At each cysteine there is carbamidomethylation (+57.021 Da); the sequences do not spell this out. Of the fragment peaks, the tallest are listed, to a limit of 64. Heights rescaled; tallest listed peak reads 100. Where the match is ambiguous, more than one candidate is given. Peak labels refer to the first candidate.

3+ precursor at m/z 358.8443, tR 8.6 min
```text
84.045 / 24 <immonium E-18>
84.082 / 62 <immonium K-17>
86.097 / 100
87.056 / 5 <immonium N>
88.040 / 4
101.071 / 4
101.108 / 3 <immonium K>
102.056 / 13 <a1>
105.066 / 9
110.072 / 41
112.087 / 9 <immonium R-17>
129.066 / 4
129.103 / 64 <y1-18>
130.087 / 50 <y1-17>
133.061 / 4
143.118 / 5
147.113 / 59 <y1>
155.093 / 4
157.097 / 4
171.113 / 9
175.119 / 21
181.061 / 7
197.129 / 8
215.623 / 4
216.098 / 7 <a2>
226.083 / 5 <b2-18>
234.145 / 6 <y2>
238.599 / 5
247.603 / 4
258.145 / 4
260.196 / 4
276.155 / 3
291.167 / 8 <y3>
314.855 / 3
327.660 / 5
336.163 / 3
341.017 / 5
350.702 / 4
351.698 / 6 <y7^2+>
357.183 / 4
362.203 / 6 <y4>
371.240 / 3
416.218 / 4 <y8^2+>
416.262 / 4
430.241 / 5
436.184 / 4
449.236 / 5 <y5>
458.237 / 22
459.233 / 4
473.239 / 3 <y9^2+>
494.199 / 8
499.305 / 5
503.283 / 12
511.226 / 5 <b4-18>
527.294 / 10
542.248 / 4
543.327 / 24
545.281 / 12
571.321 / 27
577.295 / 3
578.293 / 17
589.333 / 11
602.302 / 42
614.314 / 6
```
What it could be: {"ENERPSAGSK": "confident"}
Theoretical neutral mass: 1073.5102 Da
Explained intensity: 41%
Cleavages seen: 8 of 9
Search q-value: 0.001

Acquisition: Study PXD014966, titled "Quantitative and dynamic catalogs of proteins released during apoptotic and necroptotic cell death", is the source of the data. Organism of origin: Homo sapiens. Recorded for this sample: treatment: vehicle (DMSO); time: 7 h; method: label-free. The peptides come from proteins digested with trypsin. The fragments were produced by HCD.